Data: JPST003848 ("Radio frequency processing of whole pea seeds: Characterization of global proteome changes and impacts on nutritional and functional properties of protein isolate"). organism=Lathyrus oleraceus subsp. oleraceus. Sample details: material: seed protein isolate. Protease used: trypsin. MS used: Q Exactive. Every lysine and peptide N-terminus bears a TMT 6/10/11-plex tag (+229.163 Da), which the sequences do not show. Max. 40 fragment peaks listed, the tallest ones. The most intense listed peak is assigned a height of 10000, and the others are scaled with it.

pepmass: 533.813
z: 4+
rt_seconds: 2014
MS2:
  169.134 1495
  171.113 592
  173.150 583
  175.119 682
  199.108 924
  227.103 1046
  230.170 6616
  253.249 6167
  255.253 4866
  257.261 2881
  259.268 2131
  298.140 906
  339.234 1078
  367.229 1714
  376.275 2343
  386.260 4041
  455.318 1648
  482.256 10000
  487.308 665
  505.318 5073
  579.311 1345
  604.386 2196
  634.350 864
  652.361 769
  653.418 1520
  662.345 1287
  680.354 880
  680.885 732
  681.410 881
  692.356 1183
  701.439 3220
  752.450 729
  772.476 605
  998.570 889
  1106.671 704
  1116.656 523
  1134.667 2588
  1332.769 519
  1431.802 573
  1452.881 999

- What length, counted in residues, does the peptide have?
  Its length is 13 residues.

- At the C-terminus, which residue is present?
  That is lysine (K).

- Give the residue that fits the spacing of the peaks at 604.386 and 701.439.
  gap=97.053; residue=proline (P); residue mass=97.053

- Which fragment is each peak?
  y1 (376.28), y2 (505.32), y3 (604.39), y4 (701.44), y5 (772.48), y7 (998.57), y9 (1452.88), b1 (367.23), b2 (482.26), b3 (579.31), b4 (680.35), b6 (1134.67), b8 2+ (680.89), b9 (1431.80), y2-H2O (487.31), b4-H2O (662.35), b6-H2O (1116.66), a1 (339.23), a4 (652.36), a6 (1106.67), internal PT-CO (171.11), internal PT (199.11), internal PE (227.10), internal PEA (298.14), internal PK (455.32), internal PTPK (653.42), internal PKPE (681.41), internal PKPEA (752.45), intact tag (230.17)

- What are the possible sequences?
  HDPTPKPEAPVEK
Certainty: 0.99

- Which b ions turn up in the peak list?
  b1, b2, b3, b4, b6, b8 and b9.

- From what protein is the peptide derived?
  60S ribosomal protein L6 (KIW84_052090, A0A9D4WR70, Pisum sativum), residues 56 to 68.

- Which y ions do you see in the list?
  y1, y2, y3, y4, y5, y7 and y9.

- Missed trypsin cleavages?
  There are none.